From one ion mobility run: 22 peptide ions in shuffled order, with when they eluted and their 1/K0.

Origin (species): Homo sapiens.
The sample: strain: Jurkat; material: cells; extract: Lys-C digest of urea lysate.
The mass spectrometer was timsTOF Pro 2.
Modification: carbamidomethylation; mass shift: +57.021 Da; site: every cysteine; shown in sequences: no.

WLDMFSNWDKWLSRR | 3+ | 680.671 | 47.4 min | 0.899
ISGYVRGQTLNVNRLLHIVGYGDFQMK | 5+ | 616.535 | 41.4 min | 0.911
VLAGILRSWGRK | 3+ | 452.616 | 30.1 min | 0.753
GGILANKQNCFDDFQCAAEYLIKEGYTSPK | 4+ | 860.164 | 43.7 min | 1.027
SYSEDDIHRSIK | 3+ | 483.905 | 18.6 min | 0.734
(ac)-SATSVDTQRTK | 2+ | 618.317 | 15.7 min | 0.929
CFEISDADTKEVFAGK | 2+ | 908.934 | 31.9 min | 1.139
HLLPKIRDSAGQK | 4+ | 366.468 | 17.7 min | 0.737
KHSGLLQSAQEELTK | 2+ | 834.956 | 25.8 min | 1.071
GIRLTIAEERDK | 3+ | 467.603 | 22.8 min | 0.796
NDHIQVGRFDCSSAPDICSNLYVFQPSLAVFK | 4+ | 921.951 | 44.1 min | 0.886
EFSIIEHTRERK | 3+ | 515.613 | 20.9 min | 0.790
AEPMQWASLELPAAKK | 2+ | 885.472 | 35.9 min | 1.141
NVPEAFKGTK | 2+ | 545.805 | 19.0 min | 0.884
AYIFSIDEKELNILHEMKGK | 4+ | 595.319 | 38.1 min | 0.887
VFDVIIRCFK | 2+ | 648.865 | 36.6 min | 0.990
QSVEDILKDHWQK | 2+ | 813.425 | 32.2 min | 1.064
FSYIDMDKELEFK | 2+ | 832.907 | 37.9 min | 1.098
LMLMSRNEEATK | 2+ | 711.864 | 23.1 min | 1.025
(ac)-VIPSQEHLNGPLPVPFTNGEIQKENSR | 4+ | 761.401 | 24.5 min | 1.020
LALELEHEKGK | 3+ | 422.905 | 21.6 min | 0.758
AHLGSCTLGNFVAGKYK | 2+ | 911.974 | 28.0 min | 1.165